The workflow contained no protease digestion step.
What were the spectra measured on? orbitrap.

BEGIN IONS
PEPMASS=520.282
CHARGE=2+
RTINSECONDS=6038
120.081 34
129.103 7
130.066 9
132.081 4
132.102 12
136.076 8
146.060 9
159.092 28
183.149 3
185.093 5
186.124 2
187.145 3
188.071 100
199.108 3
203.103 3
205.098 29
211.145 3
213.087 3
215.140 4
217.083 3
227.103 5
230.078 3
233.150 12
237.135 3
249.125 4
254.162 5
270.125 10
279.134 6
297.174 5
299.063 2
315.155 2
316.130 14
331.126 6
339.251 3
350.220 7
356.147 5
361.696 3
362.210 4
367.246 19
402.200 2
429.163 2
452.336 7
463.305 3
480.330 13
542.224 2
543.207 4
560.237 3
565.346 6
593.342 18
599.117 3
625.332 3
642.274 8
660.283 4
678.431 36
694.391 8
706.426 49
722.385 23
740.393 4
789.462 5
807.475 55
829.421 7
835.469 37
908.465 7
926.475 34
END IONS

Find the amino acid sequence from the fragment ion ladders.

The precursor at m/z 520.282 with charge 2+ has a neutral mass of 1038.549 Da.

Stepping through the y ions from the C-terminus, beginning from water plus a proton (19.018):
y1 205.098: +186.080 = W
y 560.237: +355.139 = residues not identified by this step
y 829.421: +269.184 = a gap (could be L/I + R, in either order)
y 926.475: +97.054 = P
Delta mass, final y ion to intact peptide (MH+): 113.08 = L/I

The b ions, taken from the N-terminus, build up from a proton (1.007):
b2 211.145: +210.138 = a gap (could be L/I + P, in either order)
b3 367.246: +156.101 = R
b4 480.330: +113.084 = L/I
b6 706.426: +226.096 = a gap (could be E + P, in either order)
b7 835.469: +129.043 = E
MH+ minus water minus the last b ion: 186.08 = W

Combined: LPRL<gap 226.096>EW. These steps give only the mass of each gap. Any L could be I.

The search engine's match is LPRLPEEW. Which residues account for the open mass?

PE weighs 226.095, for the gap of 226.096.
Peptide mass: 1038.550 Da (calculated).

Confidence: 99%
What each peak is: [(159.092, "imm(W)"), (183.149, "a2+"), (205.098, "y1+"), (211.145, "b2+"), (316.130, "y2-H2O+"), (339.251, "a3+"), (350.220, "b3-NH3+"), (356.147, "internal PEE"), (367.246, "b3+"), (452.336, "a4+"), (463.305, "b4-NH3+"), (480.330, "b4+"), (542.224, "y4-H2O+"), (560.237, "y4+"), (593.342, "internal PRLPE"), (678.431, "a6+"), (706.426, "b6+"), (722.385, "internal PRLPEE"), (807.475, "a7+"), (829.421, "y6+"), (835.469, "b7+"), (908.465, "y7-H2O+"), (926.475, "y7+")]